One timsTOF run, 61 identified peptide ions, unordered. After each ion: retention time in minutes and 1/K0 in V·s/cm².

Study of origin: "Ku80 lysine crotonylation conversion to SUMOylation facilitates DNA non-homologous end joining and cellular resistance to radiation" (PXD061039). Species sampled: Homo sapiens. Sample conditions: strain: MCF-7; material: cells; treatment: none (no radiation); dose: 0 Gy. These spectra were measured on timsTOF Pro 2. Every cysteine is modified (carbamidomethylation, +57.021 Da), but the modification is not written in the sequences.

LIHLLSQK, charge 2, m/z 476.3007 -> 1/K0 0.842, RT 15.9 min
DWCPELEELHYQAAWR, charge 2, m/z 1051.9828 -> 1/K0 1.183, RT 59.6 min
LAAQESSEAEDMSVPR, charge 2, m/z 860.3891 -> 1/K0 1.059, RT 22.4 min
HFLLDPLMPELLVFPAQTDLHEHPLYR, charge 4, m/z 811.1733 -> 1/K0 1.056, RT 81.9 min
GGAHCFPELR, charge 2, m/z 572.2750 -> 1/K0 0.903, RT 13.1 min
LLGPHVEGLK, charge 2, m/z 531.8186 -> 1/K0 0.881, RT 20.5 min
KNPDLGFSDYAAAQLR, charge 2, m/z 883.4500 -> 1/K0 1.114, RT 40.2 min
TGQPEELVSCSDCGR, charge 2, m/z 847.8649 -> 1/K0 1.060, RT 16.6 min
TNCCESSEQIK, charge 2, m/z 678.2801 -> 1/K0 0.943, RT 1.3 min
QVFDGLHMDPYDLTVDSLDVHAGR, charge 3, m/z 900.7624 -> 1/K0 1.108, RT 70.2 min
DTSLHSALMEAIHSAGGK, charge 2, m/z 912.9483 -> 1/K0 1.191, RT 47.3 min
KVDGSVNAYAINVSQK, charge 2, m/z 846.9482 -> 1/K0 1.081, RT 20.1 min
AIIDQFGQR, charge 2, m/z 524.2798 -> 1/K0 0.837, RT 26.1 min
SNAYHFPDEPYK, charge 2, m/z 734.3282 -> 1/K0 1.003, RT 22.0 min
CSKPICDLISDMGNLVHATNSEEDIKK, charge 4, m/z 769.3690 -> 1/K0 1.008, RT 63.0 min
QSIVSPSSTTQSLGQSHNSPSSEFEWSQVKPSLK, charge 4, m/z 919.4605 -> 1/K0 1.106, RT 45.6 min
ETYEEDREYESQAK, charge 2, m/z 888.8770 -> 1/K0 1.095, RT 6.8 min
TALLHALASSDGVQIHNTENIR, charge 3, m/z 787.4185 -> 1/K0 1.057, RT 36.6 min
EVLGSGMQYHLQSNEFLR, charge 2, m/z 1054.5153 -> 1/K0 1.205, RT 47.7 min
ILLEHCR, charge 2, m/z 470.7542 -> 1/K0 0.856, RT 7.5 min
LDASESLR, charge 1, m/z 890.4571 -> 1/K0 1.217, RT 9.9 min
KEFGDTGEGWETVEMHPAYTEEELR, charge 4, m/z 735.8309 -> 1/K0 0.985, RT 45.6 min
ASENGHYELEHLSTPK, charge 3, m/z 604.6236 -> 1/K0 0.898, RT 13.2 min
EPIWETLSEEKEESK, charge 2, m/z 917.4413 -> 1/K0 1.157, RT 38.3 min
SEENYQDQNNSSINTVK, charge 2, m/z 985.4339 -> 1/K0 1.113, RT 10.1 min
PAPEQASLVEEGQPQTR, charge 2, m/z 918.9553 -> 1/K0 1.126, RT 19.9 min
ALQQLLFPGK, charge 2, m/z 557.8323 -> 1/K0 0.904, RT 47.8 min
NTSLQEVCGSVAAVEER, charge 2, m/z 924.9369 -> 1/K0 1.131, RT 38.8 min
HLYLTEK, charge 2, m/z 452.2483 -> 1/K0 0.847, RT 6.5 min
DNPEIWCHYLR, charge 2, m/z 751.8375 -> 1/K0 1.038, RT 40.9 min
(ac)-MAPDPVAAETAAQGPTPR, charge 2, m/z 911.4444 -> 1/K0 1.231, RT 46.3 min
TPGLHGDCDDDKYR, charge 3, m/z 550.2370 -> 1/K0 0.824, RT 6.1 min
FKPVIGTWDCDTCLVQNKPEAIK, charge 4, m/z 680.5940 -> 1/K0 0.929, RT 46.3 min
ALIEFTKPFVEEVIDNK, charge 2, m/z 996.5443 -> 1/K0 1.215, RT 71.5 min
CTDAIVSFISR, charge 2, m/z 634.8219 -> 1/K0 0.951, RT 48.7 min
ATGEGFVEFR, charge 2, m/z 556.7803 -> 1/K0 0.892, RT 29.5 min
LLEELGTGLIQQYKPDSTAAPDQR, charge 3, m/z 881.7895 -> 1/K0 0.975, RT 56.8 min
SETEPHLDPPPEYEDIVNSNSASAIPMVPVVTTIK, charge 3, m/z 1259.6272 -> 1/K0 1.154, RT 77.0 min
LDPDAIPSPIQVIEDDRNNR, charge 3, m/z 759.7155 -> 1/K0 0.960, RT 63.0 min
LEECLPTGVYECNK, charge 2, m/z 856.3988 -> 1/K0 1.073, RT 33.2 min
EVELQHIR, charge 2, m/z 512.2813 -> 1/K0 0.865, RT 9.2 min
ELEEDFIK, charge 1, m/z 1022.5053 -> 1/K0 1.165, RT 31.3 min
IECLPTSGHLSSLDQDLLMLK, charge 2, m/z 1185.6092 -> 1/K0 1.323, RT 68.7 min
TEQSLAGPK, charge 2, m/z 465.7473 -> 1/K0 0.807, RT 2.0 min
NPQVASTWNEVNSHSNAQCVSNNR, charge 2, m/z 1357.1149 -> 1/K0 1.355, RT 21.5 min
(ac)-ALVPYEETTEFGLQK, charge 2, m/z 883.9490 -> 1/K0 1.160, RT 73.0 min
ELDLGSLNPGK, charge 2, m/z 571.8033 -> 1/K0 0.888, RT 37.9 min
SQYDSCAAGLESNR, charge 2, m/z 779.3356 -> 1/K0 1.014, RT 12.4 min
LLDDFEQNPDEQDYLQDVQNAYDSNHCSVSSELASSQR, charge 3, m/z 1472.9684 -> 1/K0 1.185, RT 67.0 min
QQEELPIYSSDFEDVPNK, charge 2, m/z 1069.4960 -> 1/K0 1.201, RT 51.8 min
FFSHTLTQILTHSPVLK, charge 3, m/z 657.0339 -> 1/K0 0.932, RT 57.1 min
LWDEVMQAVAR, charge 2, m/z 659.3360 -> 1/K0 0.960, RT 57.2 min
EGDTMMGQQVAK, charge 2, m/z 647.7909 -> 1/K0 0.949, RT 10.9 min
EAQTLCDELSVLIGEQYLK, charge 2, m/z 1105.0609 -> 1/K0 1.256, RT 81.9 min
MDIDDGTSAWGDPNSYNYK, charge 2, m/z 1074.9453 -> 1/K0 1.188, RT 46.3 min
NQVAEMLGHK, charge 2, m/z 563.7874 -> 1/K0 0.893, RT 11.6 min
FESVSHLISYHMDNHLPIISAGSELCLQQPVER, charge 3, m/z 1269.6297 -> 1/K0 1.176, RT 67.8 min
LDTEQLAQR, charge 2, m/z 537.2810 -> 1/K0 0.873, RT 12.6 min
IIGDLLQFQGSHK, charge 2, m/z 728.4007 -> 1/K0 1.053, RT 41.6 min
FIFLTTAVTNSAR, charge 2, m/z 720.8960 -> 1/K0 1.062, RT 55.7 min
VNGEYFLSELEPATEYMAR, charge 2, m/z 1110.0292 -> 1/K0 1.232, RT 75.9 min